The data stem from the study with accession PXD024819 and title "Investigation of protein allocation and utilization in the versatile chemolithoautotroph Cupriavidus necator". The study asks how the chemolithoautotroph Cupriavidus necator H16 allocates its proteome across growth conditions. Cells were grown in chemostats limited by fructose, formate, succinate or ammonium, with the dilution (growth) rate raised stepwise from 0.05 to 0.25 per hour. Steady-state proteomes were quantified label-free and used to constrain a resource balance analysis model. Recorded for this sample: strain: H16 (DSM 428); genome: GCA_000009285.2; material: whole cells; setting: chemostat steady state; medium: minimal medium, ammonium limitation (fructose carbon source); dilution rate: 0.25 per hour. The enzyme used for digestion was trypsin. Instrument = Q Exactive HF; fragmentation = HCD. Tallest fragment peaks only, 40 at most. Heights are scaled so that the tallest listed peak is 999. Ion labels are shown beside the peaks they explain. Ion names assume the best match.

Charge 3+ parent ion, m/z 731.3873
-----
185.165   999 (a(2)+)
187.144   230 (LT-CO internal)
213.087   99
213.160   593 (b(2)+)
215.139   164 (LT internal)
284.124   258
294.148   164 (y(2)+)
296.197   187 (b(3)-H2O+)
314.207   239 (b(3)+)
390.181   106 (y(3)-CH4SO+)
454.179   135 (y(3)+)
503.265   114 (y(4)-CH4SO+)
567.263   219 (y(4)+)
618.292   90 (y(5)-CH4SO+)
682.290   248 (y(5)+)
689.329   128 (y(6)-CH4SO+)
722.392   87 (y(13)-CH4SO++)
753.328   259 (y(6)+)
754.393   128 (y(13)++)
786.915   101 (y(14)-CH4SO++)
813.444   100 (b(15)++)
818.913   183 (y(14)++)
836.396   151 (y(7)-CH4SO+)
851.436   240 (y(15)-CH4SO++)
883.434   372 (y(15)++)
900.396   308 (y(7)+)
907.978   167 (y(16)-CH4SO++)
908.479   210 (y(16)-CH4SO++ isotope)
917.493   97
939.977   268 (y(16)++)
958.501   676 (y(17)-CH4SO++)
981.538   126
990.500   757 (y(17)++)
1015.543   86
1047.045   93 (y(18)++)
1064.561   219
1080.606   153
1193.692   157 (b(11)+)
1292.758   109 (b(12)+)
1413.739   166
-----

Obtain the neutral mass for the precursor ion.
Neutral mass: 2191.140 Da; formula: (m/z − 1.00728) × 3.

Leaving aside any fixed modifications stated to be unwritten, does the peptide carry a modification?
Yes, as follows: carbamidomethylation on C17 and oxidation on M18.

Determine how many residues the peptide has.
19 residues in total.

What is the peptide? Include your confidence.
{"VLTLEELRAPAVFADLC(cam)M(ox)K": "99%"}

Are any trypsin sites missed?
Missed sites: 1, after R8.

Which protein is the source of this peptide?
Type IV pilus twitching motility protein PilT (pilT, Q0K742), residues 103 to 121.